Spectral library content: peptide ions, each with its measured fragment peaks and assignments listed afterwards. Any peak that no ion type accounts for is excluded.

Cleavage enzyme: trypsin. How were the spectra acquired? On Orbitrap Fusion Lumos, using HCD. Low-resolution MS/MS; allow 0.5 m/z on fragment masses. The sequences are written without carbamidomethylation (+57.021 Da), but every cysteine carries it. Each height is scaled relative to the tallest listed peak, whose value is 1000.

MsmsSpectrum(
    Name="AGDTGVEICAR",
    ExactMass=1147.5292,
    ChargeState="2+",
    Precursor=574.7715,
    mass_to_charge=[175.09, 244.13, 246.20, 327.12, 345.19, 384.24, 402.21, 406.22, 473.23, 483.29, 519.28, 520.34, 630.32, 648.38, 649.32, 747.44, 748.34, 804.45, 805.42, 905.54, 906.45, 1020.45, 1077.58],
    i=[70, 225, 50, 40, 126, 55, 62, 191, 48, 33, 256, 54, 90, 1000, 246, 318, 116, 807, 266, 214, 99, 60, 44],
    label=["y1+", "b3+", "y2+", "b4-H2O+", "b4+", "b5-H2O+", "b5+", "y3+", "a6+", "b6-H2O+", "y4+", "y4+ isotope", "b7+", "y5+", "y5+ isotope", "y6+", "y6+ isotope", "y7+", "y7+ isotope", "y8+", "y8+ isotope", "y9+", "y10+"]
)
Est. probability: 99%

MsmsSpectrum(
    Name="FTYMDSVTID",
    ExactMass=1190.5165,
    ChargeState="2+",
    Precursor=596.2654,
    mass_to_charge=[221.25, 231.18, 247.22, 249.17, 348.24, 394.28, 412.25, 515.37, 516.31, 534.33, 543.31, 640.29, 658.32, 659.29, 727.36, 728.31, 745.36, 746.35, 762.38, 780.37, 826.37, 827.38, 844.42, 927.47, 928.40, 945.42],
    i=[384, 139, 1000, 359, 152, 523, 387, 109, 195, 115, 145, 116, 481, 164, 449, 174, 484, 204, 141, 164, 247, 117, 143, 469, 260, 190],
    label=["a2+", "b2-H2O+", "y2+", "b2+", "y3+", "b3-H2O+", "b3+", "a4+", "y5-H2O+", "y5+", "b4+", "b5-H2O+", "b5+", "b5+ isotope", "b6-H2O+", "b6-H2O+ isotope", "b6+", "b6+ isotope", "y7-H2O+", "y7+", "b7-H2O+", "b7-H2O+ isotope", "b7+", "b8-H2O+", "b8-H2O+ isotope", "b8+"]
)
Est. probability: 99%